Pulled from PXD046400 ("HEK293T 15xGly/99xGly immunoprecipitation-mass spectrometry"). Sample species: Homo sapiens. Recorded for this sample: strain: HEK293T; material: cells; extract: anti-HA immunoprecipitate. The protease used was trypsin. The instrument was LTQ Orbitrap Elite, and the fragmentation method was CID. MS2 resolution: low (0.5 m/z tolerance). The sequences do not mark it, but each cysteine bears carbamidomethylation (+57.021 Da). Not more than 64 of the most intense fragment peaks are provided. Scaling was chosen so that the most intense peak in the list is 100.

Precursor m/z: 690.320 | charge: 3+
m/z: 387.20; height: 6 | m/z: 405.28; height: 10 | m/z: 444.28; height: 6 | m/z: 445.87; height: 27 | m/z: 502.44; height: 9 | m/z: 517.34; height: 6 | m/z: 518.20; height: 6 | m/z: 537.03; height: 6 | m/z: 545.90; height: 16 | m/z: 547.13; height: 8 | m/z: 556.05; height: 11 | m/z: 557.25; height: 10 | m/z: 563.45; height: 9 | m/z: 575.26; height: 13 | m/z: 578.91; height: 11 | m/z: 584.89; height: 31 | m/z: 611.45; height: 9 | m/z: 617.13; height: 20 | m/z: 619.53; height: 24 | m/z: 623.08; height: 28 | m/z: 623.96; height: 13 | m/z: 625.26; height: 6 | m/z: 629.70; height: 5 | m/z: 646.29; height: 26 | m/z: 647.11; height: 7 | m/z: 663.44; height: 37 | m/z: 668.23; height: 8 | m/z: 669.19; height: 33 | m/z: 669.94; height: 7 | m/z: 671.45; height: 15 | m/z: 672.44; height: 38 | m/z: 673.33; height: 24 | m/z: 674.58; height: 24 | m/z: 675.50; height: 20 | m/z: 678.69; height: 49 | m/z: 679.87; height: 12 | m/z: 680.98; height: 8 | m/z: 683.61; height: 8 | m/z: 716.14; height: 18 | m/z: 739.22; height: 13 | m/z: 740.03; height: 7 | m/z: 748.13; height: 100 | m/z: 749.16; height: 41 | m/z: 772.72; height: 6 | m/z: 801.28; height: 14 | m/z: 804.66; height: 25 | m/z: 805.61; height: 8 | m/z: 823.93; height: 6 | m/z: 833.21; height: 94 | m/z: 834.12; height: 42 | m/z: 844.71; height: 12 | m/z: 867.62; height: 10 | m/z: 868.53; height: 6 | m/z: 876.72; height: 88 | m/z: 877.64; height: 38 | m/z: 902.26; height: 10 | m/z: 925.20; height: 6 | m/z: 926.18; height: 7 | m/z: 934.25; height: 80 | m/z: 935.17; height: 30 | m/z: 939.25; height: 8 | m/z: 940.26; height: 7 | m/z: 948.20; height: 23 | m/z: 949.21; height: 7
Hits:
* DSDSGLEQM[Oxidation]SIGHHIRDR, probability 99%
PTMs: oxidation on M9
Calculated monoisotopic mass: 2067.9392 Da
Share of listed intensity explained: 40%
Bond coverage: 10 of 17
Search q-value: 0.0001
Protein match: Myeloid leukemia factor 2 (MLF2, Q15773)
Location: 143-160
Organism: Homo sapiens
Precursor neutral mass: 2067.938 Da
Order not shown by the fragments: D1-S2, I11-D17
Explained peaks:
m/z: 387.20; height: 6; ion: b4-H2O | m/z: 405.28; height: 10; ion: b4 | m/z: 444.28; height: 6; ion: ? | m/z: 445.87; height: 27; ion: ? | m/z: 502.44; height: 9; ion: y8²⁺ | m/z: 517.34; height: 6; ion: ? | m/z: 518.20; height: 6; ion: ? | m/z: 537.03; height: 6; ion: ? | m/z: 545.90; height: 16; ion: y9²⁺ | m/z: 547.13; height: 8; ion: ? | m/z: 556.05; height: 11; ion: ? | m/z: 557.25; height: 10; ion: ? | m/z: 563.45; height: 9; ion: ? | m/z: 575.26; height: 13; ion: b6 | m/z: 578.91; height: 11; ion: ? | m/z: 584.89; height: 31; ion: y15³⁺ | m/z: 611.45; height: 9; ion: ? | m/z: 617.13; height: 20; ion: ? | m/z: 619.53; height: 24; ion: y10²⁺ | m/z: 623.08; height: 28; ion: ? | m/z: 623.96; height: 13; ion: ? | m/z: 625.26; height: 6; ion: ? | m/z: 629.70; height: 5; ion: ? | m/z: 646.29; height: 26; ion: ? | m/z: 647.11; height: 7; ion: ? | m/z: 663.44; height: 37; ion: ? | m/z: 668.23; height: 8; ion: ? | m/z: 669.19; height: 33; ion: ? | m/z: 669.94; height: 7; ion: ? | m/z: 671.45; height: 15; ion: ? | m/z: 672.44; height: 38; ion: ? | m/z: 673.33; height: 24; ion: ? | m/z: 674.58; height: 24; ion: ? | m/z: 675.50; height: 20; ion: ? | m/z: 678.69; height: 49; ion: ? | m/z: 679.87; height: 12; ion: ? | m/z: 680.98; height: 8; ion: ? | m/z: 683.61; height: 8; ion: y11²⁺ | m/z: 716.14; height: 18; ion: ? | m/z: 739.22; height: 13; ion: ? | m/z: 740.03; height: 7; ion: ? | m/z: 748.13; height: 100; ion: y12²⁺ | m/z: 749.16; height: 41; ion: ? | m/z: 772.72; height: 6; ion: ? | m/z: 801.28; height: 14; ion: ? | m/z: 804.66; height: 25; ion: y13²⁺ | m/z: 805.61; height: 8; ion: ? | m/z: 823.93; height: 6; ion: ? | m/z: 833.21; height: 94; ion: y14²⁺ or y6 | m/z: 834.12; height: 42; ion: ? | m/z: 844.71; height: 12; ion: ? | m/z: 867.62; height: 10; ion: ? | m/z: 868.53; height: 6; ion: ? | m/z: 876.72; height: 88; ion: y15²⁺ | m/z: 877.64; height: 38; ion: ? | m/z: 902.26; height: 10; ion: ? | m/z: 925.20; height: 6; ion: ? | m/z: 926.18; height: 7; ion: ? | m/z: 934.25; height: 80; ion: y16²⁺ | m/z: 935.17; height: 30; ion: ? | m/z: 939.25; height: 8; ion: ? | m/z: 940.26; height: 7; ion: ? | m/z: 948.20; height: 23; ion: b17²⁺ | m/z: 949.21; height: 7; ion: ?